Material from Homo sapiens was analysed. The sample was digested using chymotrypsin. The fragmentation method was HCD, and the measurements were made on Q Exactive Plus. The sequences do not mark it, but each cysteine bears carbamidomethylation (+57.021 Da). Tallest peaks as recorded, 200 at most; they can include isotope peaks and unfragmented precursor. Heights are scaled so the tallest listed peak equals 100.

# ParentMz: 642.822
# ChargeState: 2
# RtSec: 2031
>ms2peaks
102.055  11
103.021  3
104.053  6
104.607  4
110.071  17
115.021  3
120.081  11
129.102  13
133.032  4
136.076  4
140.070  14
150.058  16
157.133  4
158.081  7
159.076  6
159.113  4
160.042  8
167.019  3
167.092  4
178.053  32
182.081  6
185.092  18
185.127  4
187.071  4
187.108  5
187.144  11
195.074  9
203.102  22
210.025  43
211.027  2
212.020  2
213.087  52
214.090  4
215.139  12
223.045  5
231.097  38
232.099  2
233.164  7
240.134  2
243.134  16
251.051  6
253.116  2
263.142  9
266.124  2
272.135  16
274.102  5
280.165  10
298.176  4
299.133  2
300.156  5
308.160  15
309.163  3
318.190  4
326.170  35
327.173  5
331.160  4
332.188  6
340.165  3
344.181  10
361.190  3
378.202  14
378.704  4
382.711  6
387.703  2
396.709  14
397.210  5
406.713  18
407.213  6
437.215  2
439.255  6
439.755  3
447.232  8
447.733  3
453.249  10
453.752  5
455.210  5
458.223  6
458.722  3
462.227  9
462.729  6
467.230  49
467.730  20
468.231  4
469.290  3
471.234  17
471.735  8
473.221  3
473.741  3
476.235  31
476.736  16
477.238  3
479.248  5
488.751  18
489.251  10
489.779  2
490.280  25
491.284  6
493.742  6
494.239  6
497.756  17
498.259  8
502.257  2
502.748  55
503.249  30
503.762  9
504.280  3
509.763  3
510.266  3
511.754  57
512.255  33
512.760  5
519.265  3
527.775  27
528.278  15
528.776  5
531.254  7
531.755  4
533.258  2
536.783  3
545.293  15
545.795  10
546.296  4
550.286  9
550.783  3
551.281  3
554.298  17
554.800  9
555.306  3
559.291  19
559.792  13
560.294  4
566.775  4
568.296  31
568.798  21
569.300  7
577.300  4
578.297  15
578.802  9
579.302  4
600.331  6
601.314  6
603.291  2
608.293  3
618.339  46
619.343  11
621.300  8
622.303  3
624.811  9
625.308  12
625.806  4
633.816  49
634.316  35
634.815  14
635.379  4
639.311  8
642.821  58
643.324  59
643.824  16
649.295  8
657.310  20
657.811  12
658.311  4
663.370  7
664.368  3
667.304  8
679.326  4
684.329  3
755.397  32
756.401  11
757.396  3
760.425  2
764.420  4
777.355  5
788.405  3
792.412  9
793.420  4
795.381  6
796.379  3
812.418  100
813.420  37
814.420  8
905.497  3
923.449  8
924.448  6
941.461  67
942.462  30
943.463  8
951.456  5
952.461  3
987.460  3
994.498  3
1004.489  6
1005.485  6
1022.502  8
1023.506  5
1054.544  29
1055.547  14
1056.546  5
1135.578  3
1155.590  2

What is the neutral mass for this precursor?
1283.629 Da; that is (m/z − 1.00728) times 2.

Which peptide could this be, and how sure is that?
ETLEGHQRAIM
Match confidence: very high, 99%

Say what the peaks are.
150.058 y_1, 263.142 y_2, 490.280 y_4, 618.339 y_5, 755.397 y_6, 378.202 y_6++, 812.418 y_7, 406.713 y_7++, 941.461 y_8, 471.234 y_8++, 1054.544 y_9, 527.775 y_9++, 1155.590 y_10, 578.297 y_10++, 231.097 b_2, 344.181 b_3, 473.221 b_4, 667.304 b_6, 951.456 b_8, 476.235 b_8++, 1022.502 b_9, 511.754 b_9++, 1135.578 b_10, 568.296 b_10++, 601.314 y_5-NH3, 923.449 y_8-H2O, 462.227 y_8-H2O++, 519.265 y_9-NH3++, 213.087 b_2-H2O, 326.170 b_3-H2O, 455.210 b_4-H2O, 649.295 b_6-H2O, 777.355 b_7-H2O, 467.230 b_8-H2O++, 1004.489 b_9-H2O, 502.748 b_9-H2O++, 559.291 b_10-H2O++, 102.055 a_1, 203.102 a_2, 639.311 a_6, 994.498 a_9, 633.816 precursor-H2O++, 642.821 precursor++, 157.133 int AI-CO, 159.076 int EG-CO, 185.127 int AI, 187.071 int EG, 187.144 int TL-CO, 215.139 int TL, 243.134 int LE, 266.124 int HQ, 300.156 int LEG, 437.215 int LEGH, 469.290 int QRAI, 479.248 int GHQR, 104.053 M immonium, 110.071 H immonium, 214.090 b_2-H2O M+1, 232.099 b_2 M+1, 327.173 b_3-H2O M+1, 378.704 y_6++ M+1, 407.213 y_7++ M+1, 462.729 y_8-H2O++ M+1, 467.730 b_8-H2O++ M+1, 468.231 b_8-H2O++ M+2, 471.735 y_8++ M+1, 476.736 b_8++ M+1, 477.238 b_8++ M+2, 491.284 y_4 M+1, 503.249 b_9-H2O++ M+1, 512.255 b_9++ M+1, 512.760 b_9++ M+2, 528.278 y_9++ M+1, 528.776 y_9++ M+2, 559.792 b_10-H2O++ M+1, 560.294 b_10-H2O++ M+2, 568.798 b_10++ M+1, 569.300 b_10++ M+2, 578.802 y_10++ M+1, 579.302 y_10++ M+2, 619.343 y_5 M+1, 634.316 precursor-H2O++ M+1, 634.815 precursor-H2O++ M+2, 643.324 precursor++ M+1, 643.824 precursor++ M+2, 756.401 y_6 M+1, 813.420 y_7 M+1, 814.420 y_7 M+2, 924.448 y_8-H2O M+1, 942.462 y_8 M+1, 943.463 y_8 M+2, 952.461 b_8 M+1, 1005.485 b_9-H2O M+1, 1023.506 b_9 M+1, 1055.547 y_9 M+1, 1056.546 y_9 M+2

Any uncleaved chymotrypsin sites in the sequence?
1 altogether: after L3.

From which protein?
Flotillin-1 (FLOT1, O75955), residues 102 to 112.

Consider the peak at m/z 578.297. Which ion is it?
Peak m/z 578.297 -> y_10++: the last 10 residues (TLEGHQRAIM), charge 2+.